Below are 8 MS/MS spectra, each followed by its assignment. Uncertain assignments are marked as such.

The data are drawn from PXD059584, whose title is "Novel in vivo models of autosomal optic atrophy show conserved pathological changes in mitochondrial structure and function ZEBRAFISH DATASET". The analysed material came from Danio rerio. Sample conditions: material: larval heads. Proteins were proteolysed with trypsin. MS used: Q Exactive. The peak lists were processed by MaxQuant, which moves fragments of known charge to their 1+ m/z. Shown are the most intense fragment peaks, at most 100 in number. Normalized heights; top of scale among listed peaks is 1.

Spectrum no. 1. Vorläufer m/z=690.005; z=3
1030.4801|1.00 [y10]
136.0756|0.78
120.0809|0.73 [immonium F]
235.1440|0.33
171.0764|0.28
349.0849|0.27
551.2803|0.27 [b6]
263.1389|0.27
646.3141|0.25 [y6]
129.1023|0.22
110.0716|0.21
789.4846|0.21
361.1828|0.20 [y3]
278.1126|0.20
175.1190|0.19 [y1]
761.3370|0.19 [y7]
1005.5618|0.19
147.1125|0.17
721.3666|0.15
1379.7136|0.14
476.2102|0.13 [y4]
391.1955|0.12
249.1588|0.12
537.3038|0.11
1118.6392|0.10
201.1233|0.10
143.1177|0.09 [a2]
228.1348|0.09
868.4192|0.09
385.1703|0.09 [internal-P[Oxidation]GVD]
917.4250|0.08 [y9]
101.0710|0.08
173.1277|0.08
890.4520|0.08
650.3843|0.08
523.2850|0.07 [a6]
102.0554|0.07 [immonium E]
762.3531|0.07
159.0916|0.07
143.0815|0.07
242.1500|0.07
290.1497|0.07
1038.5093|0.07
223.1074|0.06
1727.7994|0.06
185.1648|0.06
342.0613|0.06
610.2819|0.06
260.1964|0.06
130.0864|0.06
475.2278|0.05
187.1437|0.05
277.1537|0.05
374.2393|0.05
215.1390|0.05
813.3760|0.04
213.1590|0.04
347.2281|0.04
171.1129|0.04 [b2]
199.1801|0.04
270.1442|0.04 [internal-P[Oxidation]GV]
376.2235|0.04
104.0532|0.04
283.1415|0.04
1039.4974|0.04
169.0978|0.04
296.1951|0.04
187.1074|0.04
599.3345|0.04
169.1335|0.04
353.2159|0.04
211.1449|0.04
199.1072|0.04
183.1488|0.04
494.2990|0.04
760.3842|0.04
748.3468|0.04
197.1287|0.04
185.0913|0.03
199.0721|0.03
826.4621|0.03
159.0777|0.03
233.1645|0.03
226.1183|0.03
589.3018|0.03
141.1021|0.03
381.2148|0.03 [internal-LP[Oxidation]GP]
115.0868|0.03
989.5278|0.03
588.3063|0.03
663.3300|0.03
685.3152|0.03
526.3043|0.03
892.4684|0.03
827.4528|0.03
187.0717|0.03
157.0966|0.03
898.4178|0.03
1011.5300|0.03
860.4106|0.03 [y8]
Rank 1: GLP[Oxidation]GPP[Oxidation]GLP[Oxidation]GFP[Oxidation]GVDGIDGER (prob. 0.65)

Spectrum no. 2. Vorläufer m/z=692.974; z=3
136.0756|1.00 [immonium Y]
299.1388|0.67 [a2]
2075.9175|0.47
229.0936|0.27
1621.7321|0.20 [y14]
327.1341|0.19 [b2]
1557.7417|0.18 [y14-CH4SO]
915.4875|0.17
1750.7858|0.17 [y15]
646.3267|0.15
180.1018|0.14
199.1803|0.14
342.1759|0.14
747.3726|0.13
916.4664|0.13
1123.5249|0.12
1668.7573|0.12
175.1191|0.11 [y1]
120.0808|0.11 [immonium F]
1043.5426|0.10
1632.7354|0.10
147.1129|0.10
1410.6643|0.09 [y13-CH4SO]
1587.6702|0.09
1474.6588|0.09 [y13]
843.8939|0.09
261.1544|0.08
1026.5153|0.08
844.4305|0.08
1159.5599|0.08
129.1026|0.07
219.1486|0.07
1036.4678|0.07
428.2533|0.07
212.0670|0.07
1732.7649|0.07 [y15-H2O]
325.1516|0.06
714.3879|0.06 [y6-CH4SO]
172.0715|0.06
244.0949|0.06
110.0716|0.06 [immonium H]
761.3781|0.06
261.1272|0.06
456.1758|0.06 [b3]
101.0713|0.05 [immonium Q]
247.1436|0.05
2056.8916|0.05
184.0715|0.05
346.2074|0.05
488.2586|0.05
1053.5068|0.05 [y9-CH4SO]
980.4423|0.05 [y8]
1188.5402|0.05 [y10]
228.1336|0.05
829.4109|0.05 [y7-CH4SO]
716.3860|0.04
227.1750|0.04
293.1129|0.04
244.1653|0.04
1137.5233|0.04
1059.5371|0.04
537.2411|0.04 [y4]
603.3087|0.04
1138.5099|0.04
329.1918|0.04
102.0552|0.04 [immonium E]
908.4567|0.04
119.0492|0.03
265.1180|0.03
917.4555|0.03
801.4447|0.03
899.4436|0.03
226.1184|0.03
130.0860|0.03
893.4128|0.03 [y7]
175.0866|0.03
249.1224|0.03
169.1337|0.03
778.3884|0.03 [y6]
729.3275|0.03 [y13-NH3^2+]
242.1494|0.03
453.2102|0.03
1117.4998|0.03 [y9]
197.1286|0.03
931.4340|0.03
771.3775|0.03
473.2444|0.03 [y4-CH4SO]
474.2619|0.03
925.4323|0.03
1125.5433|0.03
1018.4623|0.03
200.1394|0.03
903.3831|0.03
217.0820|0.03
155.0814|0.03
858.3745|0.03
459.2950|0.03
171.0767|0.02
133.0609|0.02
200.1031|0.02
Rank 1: YYEFGTQAHSN[Deamidated]QIQSM[Oxidation]R (prob. 0.95)
Monoisotopic mass: 2075.9007 Da; Species: Danio rerio

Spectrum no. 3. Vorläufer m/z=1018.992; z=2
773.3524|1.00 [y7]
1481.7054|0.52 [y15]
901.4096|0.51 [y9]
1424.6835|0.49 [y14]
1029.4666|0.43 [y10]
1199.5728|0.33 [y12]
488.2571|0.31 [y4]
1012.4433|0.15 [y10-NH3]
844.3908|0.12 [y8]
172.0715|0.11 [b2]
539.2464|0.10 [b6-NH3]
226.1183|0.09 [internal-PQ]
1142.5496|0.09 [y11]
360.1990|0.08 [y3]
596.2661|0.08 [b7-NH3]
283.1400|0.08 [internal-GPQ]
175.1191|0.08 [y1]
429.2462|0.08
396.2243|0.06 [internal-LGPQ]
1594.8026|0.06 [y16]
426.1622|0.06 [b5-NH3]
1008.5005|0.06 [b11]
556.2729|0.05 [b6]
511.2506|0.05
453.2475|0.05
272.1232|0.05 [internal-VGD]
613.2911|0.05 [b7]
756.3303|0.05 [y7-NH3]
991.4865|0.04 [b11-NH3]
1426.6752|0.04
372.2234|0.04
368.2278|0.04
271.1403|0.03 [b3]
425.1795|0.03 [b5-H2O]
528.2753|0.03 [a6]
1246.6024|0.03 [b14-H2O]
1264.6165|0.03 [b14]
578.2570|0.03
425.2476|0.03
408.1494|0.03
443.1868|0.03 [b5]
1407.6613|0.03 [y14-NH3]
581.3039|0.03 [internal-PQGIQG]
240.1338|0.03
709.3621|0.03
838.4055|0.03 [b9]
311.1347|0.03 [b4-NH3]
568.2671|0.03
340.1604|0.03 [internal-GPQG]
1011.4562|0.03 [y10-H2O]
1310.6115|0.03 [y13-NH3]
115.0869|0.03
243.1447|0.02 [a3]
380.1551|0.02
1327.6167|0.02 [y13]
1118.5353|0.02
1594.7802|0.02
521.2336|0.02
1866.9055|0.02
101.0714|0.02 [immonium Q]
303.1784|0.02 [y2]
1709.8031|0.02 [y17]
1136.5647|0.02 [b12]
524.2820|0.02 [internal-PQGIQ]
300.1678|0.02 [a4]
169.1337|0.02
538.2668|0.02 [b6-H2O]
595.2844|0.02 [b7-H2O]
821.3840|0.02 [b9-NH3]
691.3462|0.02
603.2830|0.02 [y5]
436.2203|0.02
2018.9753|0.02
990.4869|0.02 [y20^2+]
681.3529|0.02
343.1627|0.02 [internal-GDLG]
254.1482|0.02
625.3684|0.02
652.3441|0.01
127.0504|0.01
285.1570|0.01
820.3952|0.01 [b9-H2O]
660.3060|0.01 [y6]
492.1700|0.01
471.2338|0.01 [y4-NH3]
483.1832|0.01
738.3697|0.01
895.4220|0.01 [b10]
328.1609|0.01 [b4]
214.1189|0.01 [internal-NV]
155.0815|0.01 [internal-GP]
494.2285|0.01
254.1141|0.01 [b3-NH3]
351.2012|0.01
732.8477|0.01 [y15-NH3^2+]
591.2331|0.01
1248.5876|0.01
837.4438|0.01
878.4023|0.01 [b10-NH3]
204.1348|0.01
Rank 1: GNVGDLGPQGIQGAP[Oxidation]GDQGQR (prob. 0.90)
Monoisotopic mass: 2035.9671 Da; Species: Danio rerio

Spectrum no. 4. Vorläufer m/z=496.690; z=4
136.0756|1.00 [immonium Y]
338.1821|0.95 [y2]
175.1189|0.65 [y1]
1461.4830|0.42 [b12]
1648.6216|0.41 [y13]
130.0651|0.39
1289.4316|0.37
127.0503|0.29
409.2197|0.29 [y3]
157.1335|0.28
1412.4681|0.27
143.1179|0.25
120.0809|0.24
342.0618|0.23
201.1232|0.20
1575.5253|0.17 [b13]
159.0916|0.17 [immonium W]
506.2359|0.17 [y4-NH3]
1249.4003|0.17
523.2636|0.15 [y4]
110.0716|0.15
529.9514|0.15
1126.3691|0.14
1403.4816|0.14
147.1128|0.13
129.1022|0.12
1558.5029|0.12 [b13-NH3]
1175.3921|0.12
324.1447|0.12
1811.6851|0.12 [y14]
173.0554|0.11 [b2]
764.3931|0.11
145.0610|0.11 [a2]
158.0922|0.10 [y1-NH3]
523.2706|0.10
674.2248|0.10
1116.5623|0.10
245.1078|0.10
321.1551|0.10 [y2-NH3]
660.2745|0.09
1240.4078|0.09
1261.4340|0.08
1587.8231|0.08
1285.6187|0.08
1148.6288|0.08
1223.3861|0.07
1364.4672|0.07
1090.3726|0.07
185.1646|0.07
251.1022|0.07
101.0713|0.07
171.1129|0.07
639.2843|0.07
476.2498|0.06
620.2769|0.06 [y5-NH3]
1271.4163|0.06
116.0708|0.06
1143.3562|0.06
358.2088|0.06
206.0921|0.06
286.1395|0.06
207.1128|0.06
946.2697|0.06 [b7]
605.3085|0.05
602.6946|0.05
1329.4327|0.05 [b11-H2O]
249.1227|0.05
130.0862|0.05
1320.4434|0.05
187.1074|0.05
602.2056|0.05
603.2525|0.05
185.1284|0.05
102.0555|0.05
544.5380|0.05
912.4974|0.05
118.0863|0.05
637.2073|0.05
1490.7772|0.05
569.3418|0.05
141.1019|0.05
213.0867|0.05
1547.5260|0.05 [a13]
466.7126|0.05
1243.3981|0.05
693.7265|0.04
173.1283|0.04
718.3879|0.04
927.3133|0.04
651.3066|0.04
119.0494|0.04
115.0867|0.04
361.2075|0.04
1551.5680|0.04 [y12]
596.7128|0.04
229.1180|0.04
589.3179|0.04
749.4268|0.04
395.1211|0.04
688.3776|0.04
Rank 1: GDYPC[Carbamidomethyl]WEAWSGNNAYR, carrying a calcium ion in place of two protons (+37.947 Da) at an undetermined site (prob. 0.90)
Species: Danio rerio

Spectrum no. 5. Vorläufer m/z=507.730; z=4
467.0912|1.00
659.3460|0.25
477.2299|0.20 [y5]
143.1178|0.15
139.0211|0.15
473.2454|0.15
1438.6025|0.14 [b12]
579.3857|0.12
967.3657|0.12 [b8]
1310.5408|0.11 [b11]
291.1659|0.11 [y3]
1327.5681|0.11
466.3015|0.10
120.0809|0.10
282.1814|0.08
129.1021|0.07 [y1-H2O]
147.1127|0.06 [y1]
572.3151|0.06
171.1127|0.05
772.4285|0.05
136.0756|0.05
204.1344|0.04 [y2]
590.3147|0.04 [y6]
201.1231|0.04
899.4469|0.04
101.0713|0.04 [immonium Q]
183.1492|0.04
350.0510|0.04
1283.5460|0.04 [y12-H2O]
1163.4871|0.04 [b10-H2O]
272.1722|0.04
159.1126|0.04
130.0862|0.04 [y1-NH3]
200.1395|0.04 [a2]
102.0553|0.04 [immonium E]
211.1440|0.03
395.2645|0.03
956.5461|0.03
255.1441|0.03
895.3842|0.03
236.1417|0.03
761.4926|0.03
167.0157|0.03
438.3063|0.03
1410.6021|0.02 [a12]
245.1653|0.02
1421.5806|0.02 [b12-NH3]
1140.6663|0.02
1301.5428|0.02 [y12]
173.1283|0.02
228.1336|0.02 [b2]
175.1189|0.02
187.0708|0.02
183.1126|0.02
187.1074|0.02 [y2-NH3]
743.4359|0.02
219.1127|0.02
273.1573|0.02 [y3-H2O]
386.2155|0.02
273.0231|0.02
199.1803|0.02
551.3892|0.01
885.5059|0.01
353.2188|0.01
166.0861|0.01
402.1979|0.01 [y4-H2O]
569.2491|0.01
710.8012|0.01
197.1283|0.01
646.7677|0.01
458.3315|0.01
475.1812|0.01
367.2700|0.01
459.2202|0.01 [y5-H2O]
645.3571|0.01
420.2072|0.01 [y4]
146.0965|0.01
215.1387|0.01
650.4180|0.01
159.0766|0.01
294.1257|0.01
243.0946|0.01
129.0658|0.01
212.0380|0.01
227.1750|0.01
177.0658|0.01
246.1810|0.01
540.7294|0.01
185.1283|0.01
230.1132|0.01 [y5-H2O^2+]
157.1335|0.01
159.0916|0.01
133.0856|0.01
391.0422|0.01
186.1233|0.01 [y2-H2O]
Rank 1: NLQEEISDLTEQLGESGK and a calcium ion in place of two protons (+37.947 Da), position not fixed by the fragments (prob. 0.90)
Species: Danio rerio

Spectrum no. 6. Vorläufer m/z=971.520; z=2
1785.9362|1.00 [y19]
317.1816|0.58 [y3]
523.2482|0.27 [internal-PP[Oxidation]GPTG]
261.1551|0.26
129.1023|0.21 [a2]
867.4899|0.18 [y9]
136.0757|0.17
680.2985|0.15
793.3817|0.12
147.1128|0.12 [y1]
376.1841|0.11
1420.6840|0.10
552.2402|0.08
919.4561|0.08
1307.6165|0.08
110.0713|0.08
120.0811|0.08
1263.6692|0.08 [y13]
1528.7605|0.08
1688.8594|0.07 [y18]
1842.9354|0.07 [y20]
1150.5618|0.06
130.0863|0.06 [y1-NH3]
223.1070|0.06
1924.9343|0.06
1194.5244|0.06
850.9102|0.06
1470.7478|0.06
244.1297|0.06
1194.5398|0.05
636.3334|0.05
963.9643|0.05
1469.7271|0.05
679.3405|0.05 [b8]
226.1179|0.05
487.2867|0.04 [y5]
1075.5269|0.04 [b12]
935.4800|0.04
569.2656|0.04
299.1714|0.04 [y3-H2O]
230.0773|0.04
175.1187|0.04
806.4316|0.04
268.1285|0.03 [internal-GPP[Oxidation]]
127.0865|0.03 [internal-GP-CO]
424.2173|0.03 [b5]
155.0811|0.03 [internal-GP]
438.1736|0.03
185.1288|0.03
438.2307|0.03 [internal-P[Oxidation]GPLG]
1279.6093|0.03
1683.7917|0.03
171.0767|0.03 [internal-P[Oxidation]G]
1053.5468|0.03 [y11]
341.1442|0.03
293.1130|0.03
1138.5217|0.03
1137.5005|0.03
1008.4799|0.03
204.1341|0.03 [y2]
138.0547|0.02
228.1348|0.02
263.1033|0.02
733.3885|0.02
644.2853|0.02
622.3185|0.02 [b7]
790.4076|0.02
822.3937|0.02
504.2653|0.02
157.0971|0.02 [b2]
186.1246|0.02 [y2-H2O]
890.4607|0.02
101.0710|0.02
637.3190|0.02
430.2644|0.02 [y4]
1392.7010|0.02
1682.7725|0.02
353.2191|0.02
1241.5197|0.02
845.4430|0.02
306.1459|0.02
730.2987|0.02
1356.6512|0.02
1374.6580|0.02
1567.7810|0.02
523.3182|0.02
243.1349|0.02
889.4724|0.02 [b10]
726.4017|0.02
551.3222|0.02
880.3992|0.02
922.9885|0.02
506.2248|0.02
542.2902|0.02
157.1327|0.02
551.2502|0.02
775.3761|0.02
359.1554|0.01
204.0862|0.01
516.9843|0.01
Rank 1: VGPP[Oxidation]GPTGPIGEP[Oxidation]GPLGLP[Oxidation]GK (prob. 0.65)

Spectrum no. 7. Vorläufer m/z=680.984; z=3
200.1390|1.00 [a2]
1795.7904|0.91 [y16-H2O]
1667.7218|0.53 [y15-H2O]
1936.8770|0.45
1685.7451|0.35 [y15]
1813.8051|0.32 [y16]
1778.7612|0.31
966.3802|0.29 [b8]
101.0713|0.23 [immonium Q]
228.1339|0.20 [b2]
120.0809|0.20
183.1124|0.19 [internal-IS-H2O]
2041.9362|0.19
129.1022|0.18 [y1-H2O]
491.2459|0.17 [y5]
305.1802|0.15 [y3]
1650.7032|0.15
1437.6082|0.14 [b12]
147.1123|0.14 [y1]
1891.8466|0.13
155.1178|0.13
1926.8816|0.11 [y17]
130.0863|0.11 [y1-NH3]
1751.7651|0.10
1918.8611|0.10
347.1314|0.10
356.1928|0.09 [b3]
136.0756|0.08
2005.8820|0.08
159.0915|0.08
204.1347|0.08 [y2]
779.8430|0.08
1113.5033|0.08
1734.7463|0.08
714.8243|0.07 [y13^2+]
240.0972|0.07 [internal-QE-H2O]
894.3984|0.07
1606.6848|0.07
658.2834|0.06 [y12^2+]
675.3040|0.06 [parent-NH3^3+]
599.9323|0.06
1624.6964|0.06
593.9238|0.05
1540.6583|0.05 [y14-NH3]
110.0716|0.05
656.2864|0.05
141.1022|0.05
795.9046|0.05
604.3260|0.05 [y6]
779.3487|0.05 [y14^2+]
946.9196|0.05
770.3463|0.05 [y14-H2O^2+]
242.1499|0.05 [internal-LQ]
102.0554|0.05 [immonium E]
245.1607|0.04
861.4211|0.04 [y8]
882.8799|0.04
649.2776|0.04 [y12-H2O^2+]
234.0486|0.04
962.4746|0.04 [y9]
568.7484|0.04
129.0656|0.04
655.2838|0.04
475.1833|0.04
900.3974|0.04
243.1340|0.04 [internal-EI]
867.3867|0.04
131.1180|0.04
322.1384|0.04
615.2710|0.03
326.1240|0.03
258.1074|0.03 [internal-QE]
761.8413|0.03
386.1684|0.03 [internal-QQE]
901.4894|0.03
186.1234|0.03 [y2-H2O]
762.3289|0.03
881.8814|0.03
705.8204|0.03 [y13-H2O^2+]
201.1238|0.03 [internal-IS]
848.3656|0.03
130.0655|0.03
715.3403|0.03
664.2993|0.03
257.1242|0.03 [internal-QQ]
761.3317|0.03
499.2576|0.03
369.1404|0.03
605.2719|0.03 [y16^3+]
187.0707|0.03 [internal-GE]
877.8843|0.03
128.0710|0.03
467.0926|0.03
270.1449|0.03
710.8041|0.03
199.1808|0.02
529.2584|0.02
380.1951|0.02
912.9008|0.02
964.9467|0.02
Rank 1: NLQQEISDLTEQLGETGK, carrying a calcium ion in place of two protons (+37.947 Da) at an undetermined site (prob. 0.45); else NLQQEISDLTEQIGETGK with a calcium ion in place of two protons (+37.947 Da); the site is not settled (prob. 0.45)

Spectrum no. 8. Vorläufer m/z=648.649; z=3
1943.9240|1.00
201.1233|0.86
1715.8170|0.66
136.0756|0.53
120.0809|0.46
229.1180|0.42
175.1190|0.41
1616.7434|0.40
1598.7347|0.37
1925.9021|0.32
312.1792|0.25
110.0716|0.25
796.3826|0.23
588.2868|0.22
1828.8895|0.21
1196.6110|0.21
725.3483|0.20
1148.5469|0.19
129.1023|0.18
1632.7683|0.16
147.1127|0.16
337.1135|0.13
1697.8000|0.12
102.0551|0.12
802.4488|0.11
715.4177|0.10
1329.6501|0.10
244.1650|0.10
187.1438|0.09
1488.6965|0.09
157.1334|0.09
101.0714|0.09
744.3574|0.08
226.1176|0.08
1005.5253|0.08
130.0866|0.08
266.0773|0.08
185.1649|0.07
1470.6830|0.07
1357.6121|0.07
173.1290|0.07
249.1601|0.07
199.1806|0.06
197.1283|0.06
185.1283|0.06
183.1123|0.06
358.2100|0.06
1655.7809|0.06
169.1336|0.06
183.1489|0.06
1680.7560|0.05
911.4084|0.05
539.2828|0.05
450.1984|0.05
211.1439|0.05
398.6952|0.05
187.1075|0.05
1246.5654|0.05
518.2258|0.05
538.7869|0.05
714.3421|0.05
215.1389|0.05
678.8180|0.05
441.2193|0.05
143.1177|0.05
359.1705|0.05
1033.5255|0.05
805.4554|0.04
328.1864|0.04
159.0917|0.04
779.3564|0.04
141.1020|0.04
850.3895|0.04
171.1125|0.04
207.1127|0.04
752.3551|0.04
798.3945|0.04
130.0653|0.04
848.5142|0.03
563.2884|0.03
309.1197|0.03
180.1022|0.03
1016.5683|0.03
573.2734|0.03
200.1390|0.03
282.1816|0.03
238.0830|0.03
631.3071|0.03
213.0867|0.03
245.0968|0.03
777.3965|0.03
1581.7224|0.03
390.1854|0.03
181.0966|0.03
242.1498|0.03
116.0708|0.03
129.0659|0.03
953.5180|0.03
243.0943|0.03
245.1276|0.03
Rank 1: not identified